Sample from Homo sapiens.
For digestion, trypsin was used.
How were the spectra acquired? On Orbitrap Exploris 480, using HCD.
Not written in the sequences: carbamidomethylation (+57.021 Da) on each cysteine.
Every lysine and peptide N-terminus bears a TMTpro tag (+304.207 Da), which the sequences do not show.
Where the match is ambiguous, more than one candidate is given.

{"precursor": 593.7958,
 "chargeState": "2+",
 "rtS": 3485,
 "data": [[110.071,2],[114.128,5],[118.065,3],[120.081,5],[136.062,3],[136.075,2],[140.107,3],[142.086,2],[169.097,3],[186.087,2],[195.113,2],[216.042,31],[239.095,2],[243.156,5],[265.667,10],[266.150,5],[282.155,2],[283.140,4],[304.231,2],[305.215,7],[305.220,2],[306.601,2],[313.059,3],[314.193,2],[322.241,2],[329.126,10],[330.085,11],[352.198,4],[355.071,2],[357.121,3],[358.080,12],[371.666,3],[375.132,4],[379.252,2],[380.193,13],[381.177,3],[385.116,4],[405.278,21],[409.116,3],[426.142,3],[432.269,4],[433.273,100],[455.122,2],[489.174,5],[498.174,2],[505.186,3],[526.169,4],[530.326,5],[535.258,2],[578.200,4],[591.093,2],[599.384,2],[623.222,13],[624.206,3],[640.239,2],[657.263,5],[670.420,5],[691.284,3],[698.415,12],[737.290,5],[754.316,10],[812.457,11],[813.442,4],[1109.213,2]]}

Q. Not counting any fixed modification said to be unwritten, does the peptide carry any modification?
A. Reportable modification: yes; phosphorylation on Y6.

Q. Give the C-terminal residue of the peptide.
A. It is leucine or isoleucine (L/I).

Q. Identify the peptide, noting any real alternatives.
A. QPPANY(+79.97)I
Match confidence: secure

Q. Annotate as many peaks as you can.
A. 136.08 (imm. Y), 169.10 (internal PA), 186.09 (internal AN), 195.11 (internal PP), 216.04 (imm. Y(ph)), 266.15 (internal PPA), 283.14 (internal PAN), 305.22 (tag ion), 330.09 (internal NY(+79.97)-28), 357.12 (y2-18), 358.08 (internal NY(+79.97)), 375.13 (y2), 380.19 (internal PPAN), 405.28 (a1), 433.27 (b1), 489.17 (y3), 526.17 (internal PANY(+79.97)), 530.33 (b2), 599.38 (a3), 623.22 (internal PPANY(+79.97)), 640.24 (y5-17), 657.26 (y5), 670.42 (a4), 698.42 (b4), 737.29 (y6-17), 754.32 (y6), 812.46 (b5)